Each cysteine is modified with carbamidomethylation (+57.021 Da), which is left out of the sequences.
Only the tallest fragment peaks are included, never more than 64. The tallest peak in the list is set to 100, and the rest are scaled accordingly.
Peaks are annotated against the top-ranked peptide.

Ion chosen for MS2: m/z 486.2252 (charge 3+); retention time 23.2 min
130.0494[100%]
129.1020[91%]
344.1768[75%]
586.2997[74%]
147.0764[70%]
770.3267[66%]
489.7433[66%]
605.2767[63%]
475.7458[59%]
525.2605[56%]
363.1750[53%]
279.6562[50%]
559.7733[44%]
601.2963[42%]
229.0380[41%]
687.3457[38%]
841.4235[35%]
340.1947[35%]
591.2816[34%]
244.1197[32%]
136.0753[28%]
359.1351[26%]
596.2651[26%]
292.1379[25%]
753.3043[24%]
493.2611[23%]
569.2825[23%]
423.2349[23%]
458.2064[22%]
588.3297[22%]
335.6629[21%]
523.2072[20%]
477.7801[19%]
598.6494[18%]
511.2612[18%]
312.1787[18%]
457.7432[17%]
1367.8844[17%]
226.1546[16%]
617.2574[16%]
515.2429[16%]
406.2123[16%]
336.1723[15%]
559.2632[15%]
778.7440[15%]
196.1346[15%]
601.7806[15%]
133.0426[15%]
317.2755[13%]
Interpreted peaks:
147.08: y1+
770.33: y7+
226.15: b2+
340.19: b3+
244.12: b4++
586.30: b5+
687.35: b6+
344.18: b6++
841.42: b8+
489.74: b9++
525.26: b10++
605.28: b11++
130.05: y1-NH3+
753.30: y7-NH3+
423.23: b4-CH4SO+
335.66: b6-NH3++
596.27: b11-H2O++
292.14: int. PGH
359.14: int. PNM[+15.9949]
363.18: int. PGHA
458.21: int. PNM[+15.9949]V
523.21: int. PGHAC
133.04: imm. C(cam)
Top candidate: KPNM[+15.9949]VTPGHACTQ
Assignment confidence: 0.99
PTMs: oxidation on M4 | Molecular formula: C59H97N19O20S2 | Calculated monoisotopic mass: 1455.6599 Da | Mass error: -4.2 ppm | Bond coverage: 10 of 12 | Taxon: Homo sapiens | Measured neutral mass: 1455.654 Da | Order not shown by the fragments: K1-P2, P7-G8

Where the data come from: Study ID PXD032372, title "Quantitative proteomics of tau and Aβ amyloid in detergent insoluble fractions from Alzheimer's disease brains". Material from Homo sapiens was analysed. Conditions of this sample: material: frontal cortex; clinical group: Alzheimer's disease. The enzyme used for digestion was Lys-N. Fragment spectra were generated by HCD and measured on Orbitrap Eclipse.